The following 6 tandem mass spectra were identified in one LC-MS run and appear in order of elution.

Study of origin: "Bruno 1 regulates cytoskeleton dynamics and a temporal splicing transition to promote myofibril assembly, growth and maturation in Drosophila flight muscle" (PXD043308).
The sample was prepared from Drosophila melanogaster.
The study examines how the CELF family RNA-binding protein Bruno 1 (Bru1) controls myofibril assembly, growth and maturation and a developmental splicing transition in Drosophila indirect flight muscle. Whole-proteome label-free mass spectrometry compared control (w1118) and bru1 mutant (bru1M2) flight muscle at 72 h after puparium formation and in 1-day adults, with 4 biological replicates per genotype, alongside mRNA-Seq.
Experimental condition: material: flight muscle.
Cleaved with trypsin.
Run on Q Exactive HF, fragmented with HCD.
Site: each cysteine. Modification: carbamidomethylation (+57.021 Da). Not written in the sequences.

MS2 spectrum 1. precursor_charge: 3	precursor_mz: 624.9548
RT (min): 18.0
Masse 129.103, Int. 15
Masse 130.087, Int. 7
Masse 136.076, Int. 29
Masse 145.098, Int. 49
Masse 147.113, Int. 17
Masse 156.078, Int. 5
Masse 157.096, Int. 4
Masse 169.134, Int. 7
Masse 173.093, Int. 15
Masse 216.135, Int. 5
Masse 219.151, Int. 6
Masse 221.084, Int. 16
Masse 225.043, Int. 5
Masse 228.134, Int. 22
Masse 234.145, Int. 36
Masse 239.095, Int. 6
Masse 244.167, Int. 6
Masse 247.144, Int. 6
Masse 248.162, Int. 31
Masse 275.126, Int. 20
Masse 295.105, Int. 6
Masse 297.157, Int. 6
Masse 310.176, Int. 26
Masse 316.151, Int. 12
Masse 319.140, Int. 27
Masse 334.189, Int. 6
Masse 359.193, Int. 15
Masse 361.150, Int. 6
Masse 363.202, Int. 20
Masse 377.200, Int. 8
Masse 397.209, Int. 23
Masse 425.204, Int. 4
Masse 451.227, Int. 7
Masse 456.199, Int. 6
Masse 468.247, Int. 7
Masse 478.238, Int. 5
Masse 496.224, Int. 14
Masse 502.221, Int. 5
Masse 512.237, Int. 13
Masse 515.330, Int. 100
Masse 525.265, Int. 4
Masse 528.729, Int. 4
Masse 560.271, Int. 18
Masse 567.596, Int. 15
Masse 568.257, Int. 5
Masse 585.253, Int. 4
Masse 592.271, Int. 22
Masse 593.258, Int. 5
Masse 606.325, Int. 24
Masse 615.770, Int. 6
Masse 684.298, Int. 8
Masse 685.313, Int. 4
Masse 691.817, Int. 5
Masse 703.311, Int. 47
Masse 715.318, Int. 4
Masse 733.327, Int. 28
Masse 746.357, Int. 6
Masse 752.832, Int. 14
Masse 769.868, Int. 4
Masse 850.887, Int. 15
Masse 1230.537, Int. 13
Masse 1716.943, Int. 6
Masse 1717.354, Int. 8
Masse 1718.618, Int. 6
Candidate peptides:
1. TAPVHHHEELHEHHY 99%
Assignments:
- 136.08: imm. Y
- 145.10: a2
- 173.09: b2
- 319.14: y2
- 334.19: int. PVH
- 456.20: y3
- 567.60: y13+++
- 585.25: y4
- 615.77: y9++
- 684.30: y10++
- 752.83: y11++
- 850.89: y13++
- 1230.54: y9

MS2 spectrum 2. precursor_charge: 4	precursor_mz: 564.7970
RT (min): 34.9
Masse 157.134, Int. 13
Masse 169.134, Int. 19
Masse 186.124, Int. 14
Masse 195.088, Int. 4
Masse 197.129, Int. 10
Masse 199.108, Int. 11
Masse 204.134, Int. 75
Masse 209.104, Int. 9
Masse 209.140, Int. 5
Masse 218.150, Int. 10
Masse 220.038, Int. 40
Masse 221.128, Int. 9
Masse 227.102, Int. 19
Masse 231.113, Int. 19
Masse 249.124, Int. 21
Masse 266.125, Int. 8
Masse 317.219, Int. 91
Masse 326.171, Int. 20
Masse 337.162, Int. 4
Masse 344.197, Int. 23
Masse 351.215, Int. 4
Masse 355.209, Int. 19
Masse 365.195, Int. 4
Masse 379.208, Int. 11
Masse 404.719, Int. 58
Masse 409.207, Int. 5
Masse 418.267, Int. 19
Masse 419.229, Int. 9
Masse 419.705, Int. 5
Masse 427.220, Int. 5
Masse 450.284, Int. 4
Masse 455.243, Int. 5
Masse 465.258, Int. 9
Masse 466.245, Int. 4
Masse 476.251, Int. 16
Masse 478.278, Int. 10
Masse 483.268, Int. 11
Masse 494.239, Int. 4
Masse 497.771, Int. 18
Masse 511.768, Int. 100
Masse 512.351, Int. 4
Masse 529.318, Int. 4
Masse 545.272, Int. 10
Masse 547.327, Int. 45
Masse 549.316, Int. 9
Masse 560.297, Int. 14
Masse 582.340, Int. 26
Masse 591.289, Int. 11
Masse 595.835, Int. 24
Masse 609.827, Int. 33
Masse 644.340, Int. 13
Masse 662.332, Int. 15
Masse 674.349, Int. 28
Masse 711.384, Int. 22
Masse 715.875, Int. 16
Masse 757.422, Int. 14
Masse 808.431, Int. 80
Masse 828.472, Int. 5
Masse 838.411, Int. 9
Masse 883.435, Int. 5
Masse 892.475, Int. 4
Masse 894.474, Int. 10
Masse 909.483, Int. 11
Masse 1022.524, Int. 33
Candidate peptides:
1. ALGHVAHAHGAPVETPEVQHAK 99%
Assignments:
- 157.13: a2
- 169.13: int. PV-CO
- 195.09: int. GH
- 197.13: int. PV
- 199.11: int. TP
- 209.10: int. AH
- 218.15: y2
- 227.10: int. PE
- 266.13: int. QH
- 326.17: int. PVE
- 337.16: int. QHA
- 351.22: a4
- 355.21: y3
- 365.20: int. VQH
- 379.21: b4
- 404.72: y7++
- 427.22: int. PVET
- 450.28: a5
- 455.24: y8++
- 465.26: y4-H2O
- 466.25: y4-NH3
- 476.25: b10++
- 478.28: b5
- 483.27: y4
- 494.24: int. EVQH
- 511.77: b11++
- 549.32: b6
- 560.30: b12++
- 582.34: y5
- 591.29: int. PEVQH
- 609.83: b13++
- 644.34: y12-H2O++
- 674.35: b14++
- 711.38: y6
- 715.88: b15-H2O++
- 757.42: b8
- 808.43: y7
- 894.47: b9
- 909.48: y8
- 1022.52: b11

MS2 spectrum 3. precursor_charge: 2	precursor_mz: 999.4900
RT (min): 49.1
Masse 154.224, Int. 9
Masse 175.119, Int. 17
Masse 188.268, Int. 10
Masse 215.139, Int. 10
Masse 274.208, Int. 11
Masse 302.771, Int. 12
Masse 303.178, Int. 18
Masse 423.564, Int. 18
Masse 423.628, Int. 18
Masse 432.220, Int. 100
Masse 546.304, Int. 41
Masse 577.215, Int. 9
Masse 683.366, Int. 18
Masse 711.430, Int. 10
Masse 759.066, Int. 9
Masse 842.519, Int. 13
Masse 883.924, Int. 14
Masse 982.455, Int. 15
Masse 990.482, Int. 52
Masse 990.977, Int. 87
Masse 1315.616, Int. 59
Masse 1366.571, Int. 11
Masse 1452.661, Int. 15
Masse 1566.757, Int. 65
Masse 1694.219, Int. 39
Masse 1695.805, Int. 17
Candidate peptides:
1. FRLEHPGGEESLVDEAGR 90%
Assignments:
- 175.12: y1
- 303.18: y3
- 432.22: y4
- 546.30: b4
- 683.37: b5
- 883.92: b16++
- 990.48: p-H2O++
- 990.98: p-NH3++
- 1315.62: y13
- 1452.66: y14
- 1566.76: b14
- 1695.81: b15

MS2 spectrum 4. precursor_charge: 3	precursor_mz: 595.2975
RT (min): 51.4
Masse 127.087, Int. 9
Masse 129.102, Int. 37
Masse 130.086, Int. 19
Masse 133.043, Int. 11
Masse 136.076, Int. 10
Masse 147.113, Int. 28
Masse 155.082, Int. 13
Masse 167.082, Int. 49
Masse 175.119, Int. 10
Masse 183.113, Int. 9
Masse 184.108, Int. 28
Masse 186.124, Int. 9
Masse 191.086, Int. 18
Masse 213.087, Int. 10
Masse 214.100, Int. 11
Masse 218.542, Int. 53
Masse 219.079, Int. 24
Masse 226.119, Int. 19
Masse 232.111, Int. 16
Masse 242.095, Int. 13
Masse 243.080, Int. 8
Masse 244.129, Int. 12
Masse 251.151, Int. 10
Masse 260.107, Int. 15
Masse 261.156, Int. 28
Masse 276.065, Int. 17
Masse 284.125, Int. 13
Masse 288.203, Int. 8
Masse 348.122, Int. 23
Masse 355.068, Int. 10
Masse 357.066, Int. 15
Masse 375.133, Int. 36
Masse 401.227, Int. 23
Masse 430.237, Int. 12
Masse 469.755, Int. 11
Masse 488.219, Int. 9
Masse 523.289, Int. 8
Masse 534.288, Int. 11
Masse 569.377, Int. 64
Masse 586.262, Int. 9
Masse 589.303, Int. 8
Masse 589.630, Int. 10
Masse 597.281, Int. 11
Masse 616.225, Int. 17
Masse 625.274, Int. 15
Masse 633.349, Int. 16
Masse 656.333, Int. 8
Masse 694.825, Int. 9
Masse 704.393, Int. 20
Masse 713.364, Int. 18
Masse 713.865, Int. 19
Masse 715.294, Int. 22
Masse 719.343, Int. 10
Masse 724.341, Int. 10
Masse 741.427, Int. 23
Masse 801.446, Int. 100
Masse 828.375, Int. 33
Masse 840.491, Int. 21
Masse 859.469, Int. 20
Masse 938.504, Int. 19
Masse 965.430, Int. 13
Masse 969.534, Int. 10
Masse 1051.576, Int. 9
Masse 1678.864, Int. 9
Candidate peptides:
1. QMVCDVLHPGLSSVNK 99%
Assignments:
- 127.09: int. PG-CO
- 129.10: y1-H2O
- 130.09: y1-NH3
- 133.04: imm. C(cam)
- 147.11: y1
- 155.08: int. PG
- 232.11: a2
- 242.10: b2-H2O
- 243.08: b2-NH3
- 244.13: y2-NH3
- 251.15: int. LH
- 260.11: b2
- 261.16: y2
- 276.07: int. CD
- 375.13: int. VCD
- 401.23: y8++
- 469.76: y9++
- 488.22: int. CDVL
- 534.29: y5
- 589.63: p-NH3+++
- 616.23: b5-H2O
- 633.35: y12++
- 704.39: y7
- 713.36: y13++
- 713.87: y13++ isotope
- 715.29: b6-H2O
- 801.45: y8
- 828.38: b7-H2O
- 938.50: y9
- 965.43: b8-H2O

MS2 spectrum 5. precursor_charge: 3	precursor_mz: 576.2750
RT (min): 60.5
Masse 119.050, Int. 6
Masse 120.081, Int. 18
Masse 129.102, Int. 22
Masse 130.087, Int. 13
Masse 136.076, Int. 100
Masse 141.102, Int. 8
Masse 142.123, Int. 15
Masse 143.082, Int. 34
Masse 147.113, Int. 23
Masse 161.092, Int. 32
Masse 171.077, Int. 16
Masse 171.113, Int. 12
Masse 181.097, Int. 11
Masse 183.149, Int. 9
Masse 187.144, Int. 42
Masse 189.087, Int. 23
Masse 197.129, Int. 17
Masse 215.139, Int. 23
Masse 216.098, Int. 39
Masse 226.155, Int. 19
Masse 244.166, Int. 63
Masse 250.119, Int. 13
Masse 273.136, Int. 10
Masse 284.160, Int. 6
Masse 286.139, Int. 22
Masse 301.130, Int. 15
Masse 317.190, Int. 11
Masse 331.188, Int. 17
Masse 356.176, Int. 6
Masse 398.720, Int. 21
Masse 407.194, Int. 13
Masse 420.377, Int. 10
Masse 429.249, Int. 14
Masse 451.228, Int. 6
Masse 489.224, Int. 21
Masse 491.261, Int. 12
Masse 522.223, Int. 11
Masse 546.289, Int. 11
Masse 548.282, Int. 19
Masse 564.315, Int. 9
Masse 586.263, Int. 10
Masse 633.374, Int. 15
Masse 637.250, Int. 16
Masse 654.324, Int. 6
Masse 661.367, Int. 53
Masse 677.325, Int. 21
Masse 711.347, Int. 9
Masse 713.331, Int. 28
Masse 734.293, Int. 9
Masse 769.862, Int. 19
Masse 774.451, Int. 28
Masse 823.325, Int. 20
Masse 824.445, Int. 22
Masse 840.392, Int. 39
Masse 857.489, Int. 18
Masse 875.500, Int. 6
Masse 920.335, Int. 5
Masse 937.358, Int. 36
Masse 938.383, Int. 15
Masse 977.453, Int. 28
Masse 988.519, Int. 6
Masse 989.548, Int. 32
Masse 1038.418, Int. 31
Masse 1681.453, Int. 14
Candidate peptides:
1. STLGDLYHYMGSSAPK 99%
Assignments:
- 129.10: y1-H2O
- 130.09: y1-NH3
- 136.08: imm. Y
- 147.11: y1
- 161.09: a2
- 171.08: b2-H2O
- 189.09: b2
- 226.16: y2-H2O
- 244.17: y2
- 284.16: b3-H2O
- 286.14: int. LGD
- 489.22: y9++
- 546.29: y6
- 677.33: y7
- 713.33: y13++
- 769.86: y14++
- 840.39: y8
- 977.45: y9

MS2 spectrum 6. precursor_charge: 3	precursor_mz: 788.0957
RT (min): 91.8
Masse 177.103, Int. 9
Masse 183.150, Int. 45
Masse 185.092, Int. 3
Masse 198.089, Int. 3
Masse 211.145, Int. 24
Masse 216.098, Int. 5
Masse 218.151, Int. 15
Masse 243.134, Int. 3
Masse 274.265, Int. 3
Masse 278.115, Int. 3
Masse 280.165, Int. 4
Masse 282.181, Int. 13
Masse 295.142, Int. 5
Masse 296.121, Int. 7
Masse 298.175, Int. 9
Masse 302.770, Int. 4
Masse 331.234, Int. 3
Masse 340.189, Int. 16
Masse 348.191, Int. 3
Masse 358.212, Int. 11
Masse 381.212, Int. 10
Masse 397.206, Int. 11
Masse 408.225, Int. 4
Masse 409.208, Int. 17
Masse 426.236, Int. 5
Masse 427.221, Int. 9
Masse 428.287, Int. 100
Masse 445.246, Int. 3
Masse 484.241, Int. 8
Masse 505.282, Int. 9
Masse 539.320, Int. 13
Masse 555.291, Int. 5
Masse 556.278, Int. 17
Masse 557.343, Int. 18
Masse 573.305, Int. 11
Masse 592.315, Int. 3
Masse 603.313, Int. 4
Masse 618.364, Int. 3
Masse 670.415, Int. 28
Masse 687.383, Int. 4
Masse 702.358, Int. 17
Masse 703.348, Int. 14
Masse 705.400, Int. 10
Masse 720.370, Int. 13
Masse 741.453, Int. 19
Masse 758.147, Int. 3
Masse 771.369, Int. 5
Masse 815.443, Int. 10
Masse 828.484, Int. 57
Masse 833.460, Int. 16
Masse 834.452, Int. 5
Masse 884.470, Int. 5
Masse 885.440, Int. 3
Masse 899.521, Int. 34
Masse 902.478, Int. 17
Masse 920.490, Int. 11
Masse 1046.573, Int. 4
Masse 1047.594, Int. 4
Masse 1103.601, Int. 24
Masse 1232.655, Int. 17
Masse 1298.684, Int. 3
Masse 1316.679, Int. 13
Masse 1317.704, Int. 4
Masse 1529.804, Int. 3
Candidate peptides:
1. QSPIFFISPIEGFASALEPLAK 99%
Assignments:
- 183.15: int. PI-CO
- 185.09: int. SP
- 198.09: b2-H2O
- 211.15: int. PI
- 216.10: b2
- 218.15: y2
- 243.13: int. IE
- 280.17: int. SPI-H2O
- 282.18: int. PLA
- 295.14: b3-H2O
- 296.12: b3-NH3
- 298.18: int. SPI
- 331.23: y3
- 340.19: int. PIE
- 348.19: int. FIS
- 358.21: int. PIF
- 397.21: int. PIEG
- 408.23: b4-H2O
- 409.21: b4-NH3
- 426.24: b4
- 427.22: int. SPIE
- 428.29: y4
- 445.25: int. SPIF
- 505.28: int. PIFF
- 539.32: y5-H2O
- 555.29: b5-H2O
- 556.28: b5-NH3
- 573.31: b5
- 618.36: int. PIFFI
- 670.42: y6
- 702.36: b6-H2O
- 703.35: b6-NH3
- 705.40: int. PIFFIS
- 720.37: b6
- 741.45: y7
- 815.44: b7-H2O
- 828.48: y8
- 833.46: b7
- 899.52: y9
- 902.48: b8-H2O
- 920.49: b8
- 1232.66: y12
- 1298.68: b12-H2O